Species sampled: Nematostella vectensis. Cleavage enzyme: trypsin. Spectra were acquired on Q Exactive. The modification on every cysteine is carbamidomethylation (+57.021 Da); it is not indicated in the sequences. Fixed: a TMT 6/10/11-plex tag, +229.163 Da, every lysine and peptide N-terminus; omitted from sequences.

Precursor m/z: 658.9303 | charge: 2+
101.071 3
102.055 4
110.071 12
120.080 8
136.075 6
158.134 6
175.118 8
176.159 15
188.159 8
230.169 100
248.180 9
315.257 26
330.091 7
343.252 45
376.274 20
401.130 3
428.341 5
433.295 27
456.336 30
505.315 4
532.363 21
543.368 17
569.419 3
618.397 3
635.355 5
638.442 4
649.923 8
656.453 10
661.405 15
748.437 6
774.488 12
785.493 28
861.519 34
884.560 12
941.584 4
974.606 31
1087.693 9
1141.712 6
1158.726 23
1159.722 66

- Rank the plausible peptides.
  LLSLEVGK
Reliability: 99%

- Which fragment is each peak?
  376.274 -> y(1) +K | 433.295 -> y(2) +G | 532.363 -> y(3) +V | 661.405 -> y(4) +E | 774.488 -> y(5) +L | 861.519 -> y(6) +S | 974.606 -> y(7) +L | 343.252 -> b(1) +L | 456.336 -> b(2) +L | 543.368 -> b(3) +S | 656.453 -> b(4) +L | 785.493 -> b(5) +E | 884.560 -> b(6) +V | 941.584 -> b(7) +G | 638.442 -> b(4)-H2O | 315.257 -> a(1) | 428.341 -> a(2) | 649.923 -> precursor-H2O++ | 102.055 -> Imm-E | 230.169 -> intact tag

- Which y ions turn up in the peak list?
  y1, y2, y3, y4, y5, y6 and y7.

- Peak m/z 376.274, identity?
  Ion y(1) is the peak at m/z 376.274: the last residue (K), charge 1+.

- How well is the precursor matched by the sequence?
  That is an error of -1.5 ppm, since the calculated m/z is 658.9313.